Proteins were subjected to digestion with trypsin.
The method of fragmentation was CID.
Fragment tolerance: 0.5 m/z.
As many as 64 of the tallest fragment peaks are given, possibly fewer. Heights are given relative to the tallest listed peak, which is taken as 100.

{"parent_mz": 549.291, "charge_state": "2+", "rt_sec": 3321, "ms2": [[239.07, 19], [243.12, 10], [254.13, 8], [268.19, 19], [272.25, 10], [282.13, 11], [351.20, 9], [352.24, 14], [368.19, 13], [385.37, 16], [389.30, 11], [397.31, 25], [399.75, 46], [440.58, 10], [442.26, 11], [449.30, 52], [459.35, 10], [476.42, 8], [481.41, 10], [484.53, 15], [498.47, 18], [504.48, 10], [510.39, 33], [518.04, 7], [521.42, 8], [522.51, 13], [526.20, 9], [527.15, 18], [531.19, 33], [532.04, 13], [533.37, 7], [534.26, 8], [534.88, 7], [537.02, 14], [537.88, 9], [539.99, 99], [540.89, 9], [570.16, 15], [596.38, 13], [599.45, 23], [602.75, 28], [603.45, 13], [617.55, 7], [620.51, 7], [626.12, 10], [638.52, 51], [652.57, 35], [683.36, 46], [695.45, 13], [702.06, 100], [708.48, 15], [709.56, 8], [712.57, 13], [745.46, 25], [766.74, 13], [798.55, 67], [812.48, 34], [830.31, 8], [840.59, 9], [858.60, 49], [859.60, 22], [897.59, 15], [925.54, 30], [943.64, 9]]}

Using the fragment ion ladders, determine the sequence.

Precursor record: m/z 549.291 | charge 2+ | neutral mass 1096.567 Da.

y series, reading in from the C-terminus, initial value water plus a proton (19.018):
y(n) 268.19: +249.17 = an unresolved gap
y(n) 397.31: +129.12 = E
y(n) 510.39: +113.08 = L/I
y(n) 638.52: +128.13 = K/Q
y(n) 798.55: +160.03 = C(+57.02)
y(n) 897.59: +99.04 = V
Remainder from the last y ion to MH+: 199.98 = a gap that may be A + E, or L/I + S, or T + V (this step gives no order)

b series from the N-terminal end, starting value H+ (1.007):
b(n) 830.31: +829.30 = an unresolved gap
b(n) 943.64: +113.33 = L/I
Interval from the last b ion to the full peptide (MH+ less H2O): 135.92 = an unresolved gap

Partial sequence: {199.98}VC(cam)(K/Q)LEL{135.92}. Leu and Ile weigh the same, so both are written L.

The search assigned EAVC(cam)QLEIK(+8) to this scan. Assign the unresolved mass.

Gap 199.98 -> EA (200.080)
Gap 135.92 -> K(+8) (136.109)
Calculated mass 1096.568 Da; observed 1096.567 Da.

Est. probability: 99%
Labelled peaks:
- 798.55: y6
- 449.30: y7++
- 638.52: y5
- 683.36: b6-H2O
- 399.75: y6++
- 812.48: b7-H2O
- 510.39: y4
- 925.54: b8-H2O
- 397.31: y3
- 268.19: y2
- 897.59: y7
- 442.26: b4-H2O
- 282.13: b3-H2O
- 272.25: a3
- 943.64: b8
- 830.31: b7
- 620.51: y5-H2O